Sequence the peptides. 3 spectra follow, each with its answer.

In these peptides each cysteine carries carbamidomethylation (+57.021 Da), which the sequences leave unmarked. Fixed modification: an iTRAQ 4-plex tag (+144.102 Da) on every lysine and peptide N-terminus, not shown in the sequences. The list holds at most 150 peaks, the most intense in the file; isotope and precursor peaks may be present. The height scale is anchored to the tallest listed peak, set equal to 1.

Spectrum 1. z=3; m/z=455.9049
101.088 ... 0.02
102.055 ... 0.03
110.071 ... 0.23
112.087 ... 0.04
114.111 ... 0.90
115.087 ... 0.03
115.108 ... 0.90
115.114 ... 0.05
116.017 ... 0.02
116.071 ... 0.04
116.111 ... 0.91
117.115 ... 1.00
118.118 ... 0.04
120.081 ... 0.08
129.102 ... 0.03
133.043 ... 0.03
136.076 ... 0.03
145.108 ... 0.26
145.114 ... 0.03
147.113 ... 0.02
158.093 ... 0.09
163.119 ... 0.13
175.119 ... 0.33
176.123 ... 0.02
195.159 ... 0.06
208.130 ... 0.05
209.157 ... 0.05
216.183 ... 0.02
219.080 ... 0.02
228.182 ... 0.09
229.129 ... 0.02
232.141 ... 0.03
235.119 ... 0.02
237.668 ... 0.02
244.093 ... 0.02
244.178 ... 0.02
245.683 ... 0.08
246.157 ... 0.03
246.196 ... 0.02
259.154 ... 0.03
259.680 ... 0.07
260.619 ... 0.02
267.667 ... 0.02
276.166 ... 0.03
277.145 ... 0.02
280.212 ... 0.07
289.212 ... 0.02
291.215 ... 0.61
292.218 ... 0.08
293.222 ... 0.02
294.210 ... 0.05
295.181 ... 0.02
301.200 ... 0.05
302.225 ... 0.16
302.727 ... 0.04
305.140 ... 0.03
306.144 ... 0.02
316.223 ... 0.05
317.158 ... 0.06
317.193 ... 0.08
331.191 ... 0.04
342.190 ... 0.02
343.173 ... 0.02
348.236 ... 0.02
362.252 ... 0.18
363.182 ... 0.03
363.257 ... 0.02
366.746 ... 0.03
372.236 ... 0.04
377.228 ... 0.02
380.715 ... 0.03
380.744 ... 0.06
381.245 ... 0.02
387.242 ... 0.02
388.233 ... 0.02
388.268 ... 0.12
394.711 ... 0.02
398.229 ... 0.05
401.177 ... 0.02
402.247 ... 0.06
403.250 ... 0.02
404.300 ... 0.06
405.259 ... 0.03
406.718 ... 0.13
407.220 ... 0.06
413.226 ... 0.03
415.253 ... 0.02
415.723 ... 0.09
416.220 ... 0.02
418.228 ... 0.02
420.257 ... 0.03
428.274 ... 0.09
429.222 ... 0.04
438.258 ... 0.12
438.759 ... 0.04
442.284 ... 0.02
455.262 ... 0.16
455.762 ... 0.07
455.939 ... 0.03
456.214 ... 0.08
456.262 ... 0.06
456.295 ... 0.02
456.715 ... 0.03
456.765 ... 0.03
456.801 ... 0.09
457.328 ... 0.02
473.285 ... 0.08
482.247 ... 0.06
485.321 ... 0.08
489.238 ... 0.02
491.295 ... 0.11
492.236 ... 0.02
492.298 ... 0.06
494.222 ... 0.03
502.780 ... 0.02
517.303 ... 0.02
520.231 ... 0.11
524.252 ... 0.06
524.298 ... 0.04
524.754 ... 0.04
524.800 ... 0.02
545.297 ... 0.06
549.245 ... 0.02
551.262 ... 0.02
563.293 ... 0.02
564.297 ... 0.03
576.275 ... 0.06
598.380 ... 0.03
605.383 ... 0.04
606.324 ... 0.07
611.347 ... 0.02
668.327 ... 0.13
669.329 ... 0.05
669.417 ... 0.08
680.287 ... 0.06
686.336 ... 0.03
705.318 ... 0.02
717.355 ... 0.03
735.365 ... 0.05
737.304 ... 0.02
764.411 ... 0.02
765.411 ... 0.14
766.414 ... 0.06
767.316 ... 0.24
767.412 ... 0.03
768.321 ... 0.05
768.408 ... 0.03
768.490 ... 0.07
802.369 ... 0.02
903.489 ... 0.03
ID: NRFPESGDAAR at M+2 (90%)
Intensity explained: 44%
Protein: Beta-1,3-galactosyl-O-glycosyl-glycoprotein beta-1,6-N-acetylglucosaminyltransferase 4 (Gcnt4, E9Q649)
Matched peaks: y1+ 175.119, y2+ 246.157, y3+ 317.193, y5+ 489.238, y6+ 576.275, y7+ 705.318, y8+ 802.369, b1+ 259.154, b2+ 415.253, b2++ 208.130, b5++ 394.711, b8++ 524.252, y1-NH3+ 158.093, y2-NH3+ 229.129, b2-NH3+ 398.229, b3-NH3+ 545.297, b6-H2O++ 429.222, b9-NH3++ 551.262, imm. E 102.055, imm. R-NH3 112.087, imm. F 120.081, tag ion 145.108, reporter 114.111, reporter 115.108, reporter 115.114, reporter 116.111, reporter 117.115, reporter isotope 118.118, y1+ isotope 176.123, b8++ isotope 524.754

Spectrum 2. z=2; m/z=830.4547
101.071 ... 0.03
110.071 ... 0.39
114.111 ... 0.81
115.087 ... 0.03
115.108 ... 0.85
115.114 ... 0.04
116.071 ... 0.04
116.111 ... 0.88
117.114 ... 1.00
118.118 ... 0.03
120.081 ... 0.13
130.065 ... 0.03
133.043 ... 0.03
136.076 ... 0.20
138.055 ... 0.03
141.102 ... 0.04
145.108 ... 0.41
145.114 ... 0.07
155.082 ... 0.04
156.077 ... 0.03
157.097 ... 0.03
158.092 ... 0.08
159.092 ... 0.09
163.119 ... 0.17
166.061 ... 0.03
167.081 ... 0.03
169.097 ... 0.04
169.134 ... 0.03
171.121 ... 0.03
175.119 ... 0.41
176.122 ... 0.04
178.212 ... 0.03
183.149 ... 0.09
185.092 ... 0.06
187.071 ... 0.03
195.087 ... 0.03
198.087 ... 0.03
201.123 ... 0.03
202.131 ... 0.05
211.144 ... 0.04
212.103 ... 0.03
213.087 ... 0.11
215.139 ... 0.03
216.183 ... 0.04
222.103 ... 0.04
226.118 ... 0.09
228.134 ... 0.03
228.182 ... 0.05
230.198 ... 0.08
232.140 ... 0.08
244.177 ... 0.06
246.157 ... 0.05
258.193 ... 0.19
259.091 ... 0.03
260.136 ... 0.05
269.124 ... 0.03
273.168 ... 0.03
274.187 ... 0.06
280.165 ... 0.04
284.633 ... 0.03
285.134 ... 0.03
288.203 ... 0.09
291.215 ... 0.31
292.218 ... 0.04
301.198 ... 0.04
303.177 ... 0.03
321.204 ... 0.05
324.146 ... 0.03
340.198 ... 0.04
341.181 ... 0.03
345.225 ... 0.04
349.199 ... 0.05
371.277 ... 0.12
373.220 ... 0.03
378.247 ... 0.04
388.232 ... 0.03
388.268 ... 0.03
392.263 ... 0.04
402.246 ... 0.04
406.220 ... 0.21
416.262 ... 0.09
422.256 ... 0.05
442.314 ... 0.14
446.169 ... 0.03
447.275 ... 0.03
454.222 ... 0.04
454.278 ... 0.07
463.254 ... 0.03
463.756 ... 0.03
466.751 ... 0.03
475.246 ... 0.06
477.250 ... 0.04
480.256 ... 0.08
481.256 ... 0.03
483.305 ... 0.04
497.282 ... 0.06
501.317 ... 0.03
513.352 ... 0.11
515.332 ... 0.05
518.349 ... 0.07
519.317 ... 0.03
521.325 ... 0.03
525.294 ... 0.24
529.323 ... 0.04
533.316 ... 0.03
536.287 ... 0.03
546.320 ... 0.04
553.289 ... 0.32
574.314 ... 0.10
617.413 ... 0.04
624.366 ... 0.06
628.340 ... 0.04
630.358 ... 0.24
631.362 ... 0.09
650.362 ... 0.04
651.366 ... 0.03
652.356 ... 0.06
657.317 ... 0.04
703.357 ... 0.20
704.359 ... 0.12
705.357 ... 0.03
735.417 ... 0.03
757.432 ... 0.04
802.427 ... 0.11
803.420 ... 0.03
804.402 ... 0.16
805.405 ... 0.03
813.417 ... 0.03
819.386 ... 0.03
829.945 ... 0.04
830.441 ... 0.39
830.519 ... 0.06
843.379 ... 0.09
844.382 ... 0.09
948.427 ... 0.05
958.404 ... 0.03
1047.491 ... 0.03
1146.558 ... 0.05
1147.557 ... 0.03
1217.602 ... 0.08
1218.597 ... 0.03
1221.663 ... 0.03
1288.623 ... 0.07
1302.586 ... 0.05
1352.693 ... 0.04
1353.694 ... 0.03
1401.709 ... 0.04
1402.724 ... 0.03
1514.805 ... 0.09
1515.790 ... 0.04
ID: LLAAVQDQCVEIR at M+1 (99%)
Intensity explained: 43%
Protein: Neuroblastoma amplified sequence (Nbas, E9Q411)
Matched peaks: y1+ 175.119, y2+ 288.203, y6+ 804.402, y8+ 1047.491, y9+ 1146.558, y10+ 1217.602, y11+ 1288.623, y12+ 1401.709, b1+ 258.193, b2+ 371.277, b3+ 442.314, b4+ 513.352, y1-NH3+ 158.092, a1+ 230.198, imm. Q 101.071, imm. C(cam) 133.043, tag ion 145.108, reporter 114.111, reporter 115.108, reporter 115.114, reporter 116.111, reporter 117.114, reporter isotope 118.118, y1+ isotope 176.122, y6+ isotope 805.405, y9+ isotope 1147.557, y10+ isotope 1218.597, y12+ isotope 1402.724

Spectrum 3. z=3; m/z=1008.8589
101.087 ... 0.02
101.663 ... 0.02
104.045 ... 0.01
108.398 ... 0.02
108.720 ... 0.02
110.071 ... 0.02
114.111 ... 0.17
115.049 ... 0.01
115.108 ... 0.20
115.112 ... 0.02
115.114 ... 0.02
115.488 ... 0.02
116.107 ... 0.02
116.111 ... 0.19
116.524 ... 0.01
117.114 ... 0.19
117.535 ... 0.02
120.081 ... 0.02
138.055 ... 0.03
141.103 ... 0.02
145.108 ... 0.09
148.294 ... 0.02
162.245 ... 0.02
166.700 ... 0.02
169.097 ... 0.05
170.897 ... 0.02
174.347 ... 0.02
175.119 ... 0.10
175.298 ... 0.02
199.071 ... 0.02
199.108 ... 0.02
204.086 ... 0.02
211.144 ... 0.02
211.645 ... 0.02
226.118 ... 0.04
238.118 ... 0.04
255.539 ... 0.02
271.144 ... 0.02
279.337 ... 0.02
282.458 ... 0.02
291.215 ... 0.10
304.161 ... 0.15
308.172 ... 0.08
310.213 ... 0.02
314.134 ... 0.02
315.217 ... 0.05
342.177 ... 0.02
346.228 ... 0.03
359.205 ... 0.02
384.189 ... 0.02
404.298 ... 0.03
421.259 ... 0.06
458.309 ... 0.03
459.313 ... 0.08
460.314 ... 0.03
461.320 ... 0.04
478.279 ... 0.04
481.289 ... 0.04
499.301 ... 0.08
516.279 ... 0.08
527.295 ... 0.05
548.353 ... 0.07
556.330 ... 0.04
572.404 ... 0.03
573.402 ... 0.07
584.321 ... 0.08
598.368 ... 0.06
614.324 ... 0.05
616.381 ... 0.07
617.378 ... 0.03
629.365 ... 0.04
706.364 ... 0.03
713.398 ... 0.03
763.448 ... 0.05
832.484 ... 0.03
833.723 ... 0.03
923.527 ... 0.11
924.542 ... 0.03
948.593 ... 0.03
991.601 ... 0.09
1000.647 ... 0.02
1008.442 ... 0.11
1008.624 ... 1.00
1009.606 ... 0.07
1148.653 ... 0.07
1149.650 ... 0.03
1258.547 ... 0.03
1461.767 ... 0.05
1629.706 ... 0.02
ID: GLTTVFSGSGQPASQPESPQPLVSPAPSR at M+1 (90%)
Intensity explained: 37%
Matched peaks: y1+ 175.119, y3+ 359.205, y5+ 527.295, y6+ 614.324, y7+ 713.398, y9+ 923.527, y11+ 1148.653, y14+ 1461.767, b2+ 315.217, b5+ 616.381, b6+ 763.448, y3-NH3+ 342.177, b4-H2O+ 499.301, b5-H2O+ 598.368, b7-H2O+ 832.484, int. PLV 310.213, int. PES 314.134, int. QPAS 384.189, imm. F 120.081, tag ion 145.108, reporter 114.111, reporter 115.108, reporter 115.112, reporter 115.114, reporter 116.107, reporter 116.111, reporter 117.114, y11+ isotope 1149.650

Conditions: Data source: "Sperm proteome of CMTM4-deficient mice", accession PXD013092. Species: Mus musculus. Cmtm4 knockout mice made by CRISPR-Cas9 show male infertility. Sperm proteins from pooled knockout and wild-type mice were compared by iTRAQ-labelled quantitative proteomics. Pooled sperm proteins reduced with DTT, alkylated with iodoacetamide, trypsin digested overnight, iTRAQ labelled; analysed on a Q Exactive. The sample: material: sperm; itraq mix: Cmtm4 knockout and wild type. Digestion of the proteins employed trypsin. Mass spectrometer used: Q Exactive.